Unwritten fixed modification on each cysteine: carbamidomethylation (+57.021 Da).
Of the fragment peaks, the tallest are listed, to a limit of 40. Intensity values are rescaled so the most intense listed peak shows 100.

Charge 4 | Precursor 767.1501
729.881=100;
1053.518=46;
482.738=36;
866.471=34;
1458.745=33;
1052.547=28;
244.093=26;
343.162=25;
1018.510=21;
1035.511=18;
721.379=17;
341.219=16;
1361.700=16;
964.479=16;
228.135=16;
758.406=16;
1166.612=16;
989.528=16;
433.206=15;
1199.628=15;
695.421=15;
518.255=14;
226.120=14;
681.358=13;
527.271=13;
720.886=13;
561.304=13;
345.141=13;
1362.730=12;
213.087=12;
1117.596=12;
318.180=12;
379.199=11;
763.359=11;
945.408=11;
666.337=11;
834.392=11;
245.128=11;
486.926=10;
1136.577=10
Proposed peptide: IGAHAM[+15.9949]LGGASALVQDVPPFVIAASDKN[+0.9840]GNK
Confidence in the match: strong
Not ruled out: none in contention
PTMs: oxidation on M6 and deamidation on N28 | Molecular formula: C134H217N37O43S | Calculated mass: 3064.5652 Da | Cleavages seen: 11 of 30 | Protein match: Acyl-[acyl-carrier-protein]--UDP-N-acetylglucosamine O-acyltransferase (lpxA, Q1LNE6) | Protein positions: 161-191
Ion assignments: 228.135 int VQ, 244.093 int QD, 245.128 int PF, 318.180 y3, 341.219 int LVQ, 343.162 int VQD, 345.141 int AASD, 433.206 y4, 482.738 b11-18^2, 486.926 y14^3, 518.255 b12-18^2, 527.271 b12^2, 561.304 y5, 681.358 y13^2, 720.886 y14-18^2, 721.379 y14-17^2, 729.881 y14^2, 763.359 y7, 834.392 y8, 964.479 b11-18, 1018.510 y10, 1035.511 b12-18, 1053.518 b12, 1117.596 y11, 1166.612 b13, 1361.700 y13, 1458.745 y14

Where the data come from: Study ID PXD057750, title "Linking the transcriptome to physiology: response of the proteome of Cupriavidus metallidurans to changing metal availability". Sample source (organism): Cupriavidus metallidurans CH34. Sample details: medium: Tris-buffered mineral salt medium with sodium gluconate. Proteolysis: trypsin. Setup: Orbitrap Exploris 480, HCD.